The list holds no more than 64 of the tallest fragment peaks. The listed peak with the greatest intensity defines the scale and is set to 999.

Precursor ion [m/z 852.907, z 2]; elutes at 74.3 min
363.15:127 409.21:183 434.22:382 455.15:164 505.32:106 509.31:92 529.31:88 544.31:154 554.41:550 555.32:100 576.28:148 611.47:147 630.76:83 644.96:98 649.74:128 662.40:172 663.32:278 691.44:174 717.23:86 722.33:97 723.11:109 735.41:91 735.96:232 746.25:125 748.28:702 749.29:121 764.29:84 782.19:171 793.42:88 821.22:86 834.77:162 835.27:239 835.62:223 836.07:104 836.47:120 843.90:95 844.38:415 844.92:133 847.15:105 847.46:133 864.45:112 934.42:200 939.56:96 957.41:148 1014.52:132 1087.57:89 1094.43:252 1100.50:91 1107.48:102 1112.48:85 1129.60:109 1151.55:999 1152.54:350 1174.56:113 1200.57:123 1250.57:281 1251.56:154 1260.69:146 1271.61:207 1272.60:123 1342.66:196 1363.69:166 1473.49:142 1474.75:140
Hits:
1. AAAQLVGC[Carbamidomethyl]SVGDAAAMGR (very high, 99%)
Modifications: carbamidomethylation on C8; Intensity explained: 60%; Cleavages seen: 12 of 17; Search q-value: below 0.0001; From protein: Xanthine dehydrogenase (AB1Y20_008091, A0AB34ITR4); Protein positions: 579-596; Organism: Prymnesium parvum; Measured neutral mass: 1703.799 Da; Order taken from the database: A1-Q4, M16-R18
Assignments:
m/z 363.15: y3
m/z 434.22: y4
m/z 455.15: b5
m/z 505.32: y5
m/z 554.41: b6
m/z 555.32: b6+i
m/z 576.28: y6
m/z 611.47: b7
m/z 691.44: y7
m/z 748.28: y8
m/z 749.29: y8+i
m/z 844.38: p-H2O^2
m/z 847.46: y9
m/z 934.42: y10
m/z 939.56: b10-H2O
m/z 957.41: b10
m/z 1014.52: b11
m/z 1094.43: y11
m/z 1112.48: b12-NH3
m/z 1129.60: b12
m/z 1151.55: y12
m/z 1152.54: y12+i
m/z 1200.57: b13
m/z 1250.57: y13
m/z 1251.56: y13+i
m/z 1271.61: b14
m/z 1272.60: b14+i
m/z 1342.66: b15
m/z 1363.69: y14

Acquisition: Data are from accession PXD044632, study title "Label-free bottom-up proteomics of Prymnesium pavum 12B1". Species: Prymnesium parvum. Experimental condition: strain: 12B1; material: lyophilized cell pellet; extract: tryptic peptides (urea/SDS lysate). The sample was digested using trypsin. Note that the data were acquired on Orbitrap Fusion with CID fragmentation. Expect fragment mass errors of up to 0.5 m/z.